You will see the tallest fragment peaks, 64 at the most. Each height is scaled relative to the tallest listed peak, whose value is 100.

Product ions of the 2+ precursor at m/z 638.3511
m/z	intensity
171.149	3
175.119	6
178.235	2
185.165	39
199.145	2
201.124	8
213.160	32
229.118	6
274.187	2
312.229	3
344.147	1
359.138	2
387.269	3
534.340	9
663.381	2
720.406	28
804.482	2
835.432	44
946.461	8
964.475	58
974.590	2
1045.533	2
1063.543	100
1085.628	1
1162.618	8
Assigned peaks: internal VV-CO (171.149), y(1)+ (175.119), a(2)+ (185.165), internal VV (199.145), internal VE-CO (201.124), b(2)+ (213.160), internal VE (229.118), y(2)+ (274.187), b(3)+ (312.229), internal VED (344.147), y(3)+ (387.269), y(4)+ (534.340), y(5)+ (663.381), y(6)+ (720.406), y(7)+ (835.432), y(8)-H2O+ (946.461), y(8)+ (964.475), y(9)-H2O+ (1045.533), y(9)+ (1063.543), y(10)+ (1162.618)
Peptide call: LVVEDGEFLVR
Reliability: high, 99%
Elemental formula: C58H94N14O18
Monoisotopic mass: 1274.6871 Da
Explained intensity: 97%
Cleavages seen: 10 of 10
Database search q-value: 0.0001
Neutral mass: 1274.688 Da

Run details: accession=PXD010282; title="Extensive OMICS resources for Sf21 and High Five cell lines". Species in the dataset: Spodoptera frugiperda and Trichoplusia ni. Recorded for this sample: strain: High Five; material: cells; extract: tryptic peptides, high pH reversed-phase prefractionated; method: MaxQuant Andromeda peak list, HCD FTMS. enzyme=trypsin. These are deconvoluted peaks, so an ion of higher charge, the precursor included, can appear at its 1+ m/z.